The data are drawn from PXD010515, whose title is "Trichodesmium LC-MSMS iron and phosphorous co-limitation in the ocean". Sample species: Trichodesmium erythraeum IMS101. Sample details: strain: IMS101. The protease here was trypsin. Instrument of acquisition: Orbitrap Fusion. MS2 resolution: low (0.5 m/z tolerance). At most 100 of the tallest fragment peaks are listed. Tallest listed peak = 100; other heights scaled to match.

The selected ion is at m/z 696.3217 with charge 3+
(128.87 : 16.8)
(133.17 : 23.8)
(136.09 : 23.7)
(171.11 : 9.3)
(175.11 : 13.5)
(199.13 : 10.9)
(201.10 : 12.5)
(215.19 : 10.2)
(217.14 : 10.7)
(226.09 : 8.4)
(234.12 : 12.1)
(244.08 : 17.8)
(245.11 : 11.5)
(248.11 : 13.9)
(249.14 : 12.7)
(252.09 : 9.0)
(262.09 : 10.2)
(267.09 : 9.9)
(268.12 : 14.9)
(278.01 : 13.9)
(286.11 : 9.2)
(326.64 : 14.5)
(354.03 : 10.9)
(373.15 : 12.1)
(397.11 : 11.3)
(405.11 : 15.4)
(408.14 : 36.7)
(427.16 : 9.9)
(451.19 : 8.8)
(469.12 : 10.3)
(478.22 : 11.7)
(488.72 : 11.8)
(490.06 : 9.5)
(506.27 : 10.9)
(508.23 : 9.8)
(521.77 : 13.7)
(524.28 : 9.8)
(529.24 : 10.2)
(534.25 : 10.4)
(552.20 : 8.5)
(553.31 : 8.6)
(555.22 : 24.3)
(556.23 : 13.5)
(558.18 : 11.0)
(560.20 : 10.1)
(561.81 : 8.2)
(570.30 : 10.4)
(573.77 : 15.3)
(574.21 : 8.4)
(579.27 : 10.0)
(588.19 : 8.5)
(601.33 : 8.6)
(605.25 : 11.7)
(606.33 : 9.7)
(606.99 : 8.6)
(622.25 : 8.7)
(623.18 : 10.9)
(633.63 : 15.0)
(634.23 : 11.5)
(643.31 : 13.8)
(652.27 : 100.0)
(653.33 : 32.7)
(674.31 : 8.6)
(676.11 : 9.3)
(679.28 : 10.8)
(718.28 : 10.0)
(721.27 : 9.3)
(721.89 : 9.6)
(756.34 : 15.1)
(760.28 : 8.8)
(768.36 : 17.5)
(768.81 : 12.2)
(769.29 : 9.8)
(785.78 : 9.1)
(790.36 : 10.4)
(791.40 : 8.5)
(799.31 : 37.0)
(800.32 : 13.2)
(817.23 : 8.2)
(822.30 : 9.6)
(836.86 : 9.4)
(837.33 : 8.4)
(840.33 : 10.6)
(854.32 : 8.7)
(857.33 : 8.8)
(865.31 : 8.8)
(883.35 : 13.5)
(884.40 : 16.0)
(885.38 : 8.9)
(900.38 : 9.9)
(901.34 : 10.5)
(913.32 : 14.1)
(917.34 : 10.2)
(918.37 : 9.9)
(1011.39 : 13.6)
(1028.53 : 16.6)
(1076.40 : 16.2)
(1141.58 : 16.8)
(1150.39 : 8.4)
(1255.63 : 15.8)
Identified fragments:
248.11  y2 +TK
408.14  y3 +C(cam)
555.22  y4 +F
652.27  y5 +P
799.31  y6 +F
913.32  y7 +N
1076.40  y8 +Y
836.86  y13 2+
901.34  y14 2+ +E
286.11  b3 +ATL
552.20  b5 +EH
883.35  b8 +SED
1011.39  b9 +K
506.27  b9 2+
718.28  b12 2+ +YNF
840.33  b14 2+ +PF
634.23  y5-H2O
268.12  b3-H2O
534.25  b5-H2O
865.31  b8-H2O
524.28  a5
768.36  b7 or y12 2+
136.09  immonium Y
653.33  y5 isotope
800.32  y6 isotope
First choice: ATLEHSEDKYNFPFC(cam)TK, 99%
Modified residues: carbamidomethylation on C15
Formula: C93H135N23O30S
Calculated monoisotopic mass: 2085.9466 Da
Precursor mass error: -1.6 ppm
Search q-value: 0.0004
Species: Trichodesmium erythraeum
Measured neutral mass: 2085.943 Da